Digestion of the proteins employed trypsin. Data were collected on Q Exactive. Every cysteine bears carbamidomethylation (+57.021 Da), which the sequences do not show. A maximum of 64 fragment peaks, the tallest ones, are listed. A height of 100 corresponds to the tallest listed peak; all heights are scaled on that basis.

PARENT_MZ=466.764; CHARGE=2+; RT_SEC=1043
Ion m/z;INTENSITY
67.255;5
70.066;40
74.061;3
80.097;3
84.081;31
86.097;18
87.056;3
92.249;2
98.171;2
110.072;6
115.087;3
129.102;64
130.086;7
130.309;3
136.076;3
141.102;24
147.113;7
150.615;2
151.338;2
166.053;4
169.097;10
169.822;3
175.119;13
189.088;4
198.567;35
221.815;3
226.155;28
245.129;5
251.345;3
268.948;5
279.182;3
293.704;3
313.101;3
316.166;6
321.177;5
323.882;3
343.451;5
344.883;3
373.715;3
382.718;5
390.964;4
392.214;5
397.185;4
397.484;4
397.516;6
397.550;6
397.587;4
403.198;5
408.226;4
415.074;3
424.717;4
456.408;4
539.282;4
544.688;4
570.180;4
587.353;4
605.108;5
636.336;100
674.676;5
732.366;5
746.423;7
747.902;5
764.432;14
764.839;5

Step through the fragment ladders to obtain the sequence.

Precursor m/z 466.764 at 2+ works out to 931.513 Da neutral mass.

y series, C-terminal end first, starting from the mass of water plus a proton (19.018):
y1 147.113: +128.095 = K
y3 321.177: +174.064 = a gap consistent with S + S
y4 392.214: +71.037 = A
y5 539.282: +147.068 = F
y6 636.336: +97.054 = P
y7 764.432: +128.096 = K
What is left from the last y ion to MH+: 168.09 = a gap (could be A + P, in either order)

That gives (168.09 Da)KPFA(174.064 Da)K; these steps do not settle the rest.

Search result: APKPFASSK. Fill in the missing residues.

The gap of 168.09 is AP, calculated 168.090.
The gap of 174.064 is SS, calculated 174.064.
The whole peptide comes to 931.513 Da, against 931.513 measured.

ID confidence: 0.99
Identified fragments:
- 70.07: imm(P)
- 84.08: imm(K-NH3)
- 129.10: y1-H2O+
- 130.09: y1-NH3+
- 141.10: a2+
- 147.11: y1+
- 169.10: b2+
- 279.18: b3-H2O+
- 316.17: int PFA
- 321.18: y3+
- 373.72: y7-H2O++
- 382.72: y7++
- 392.21: y4+
- 403.20: int PFAS
- 539.28: y5+
- 636.34: y6+
- 746.42: y7-H2O+
- 764.43: y7+